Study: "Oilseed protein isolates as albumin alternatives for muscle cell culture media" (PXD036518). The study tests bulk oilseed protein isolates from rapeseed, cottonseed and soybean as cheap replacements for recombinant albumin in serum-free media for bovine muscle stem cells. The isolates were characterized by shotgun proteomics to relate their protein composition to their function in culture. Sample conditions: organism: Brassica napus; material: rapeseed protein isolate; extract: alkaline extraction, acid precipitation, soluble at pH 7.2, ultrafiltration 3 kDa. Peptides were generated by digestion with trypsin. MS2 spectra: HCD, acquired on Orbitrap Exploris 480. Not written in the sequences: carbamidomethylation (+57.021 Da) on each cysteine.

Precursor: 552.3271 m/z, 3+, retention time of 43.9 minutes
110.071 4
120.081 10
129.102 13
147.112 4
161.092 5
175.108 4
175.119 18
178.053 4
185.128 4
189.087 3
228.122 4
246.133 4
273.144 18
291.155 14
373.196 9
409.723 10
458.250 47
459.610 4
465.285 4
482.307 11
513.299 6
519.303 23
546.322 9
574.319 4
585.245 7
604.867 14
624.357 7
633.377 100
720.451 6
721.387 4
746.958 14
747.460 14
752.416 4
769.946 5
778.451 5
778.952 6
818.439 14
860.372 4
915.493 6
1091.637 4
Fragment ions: 175.119 [y1]; 482.307 [y4]; 604.867 [y10(2+)]; 633.377 [y11(2+)]; 778.451 [y12(2+)]; 519.303 [y12(3+)]; 465.285 [y4-NH3]; 720.451 [y6-NH3]; 373.196 [b2-NH3]; 546.322 [prec-H2O(3+)]; 120.081 [Imm-F]; 778.952 [y12(2+) iso1]
Rank 1: VK(+162.05)GPFQVVRPPLR (prob. 40%)
Measured neutral mass: 1653.959 Da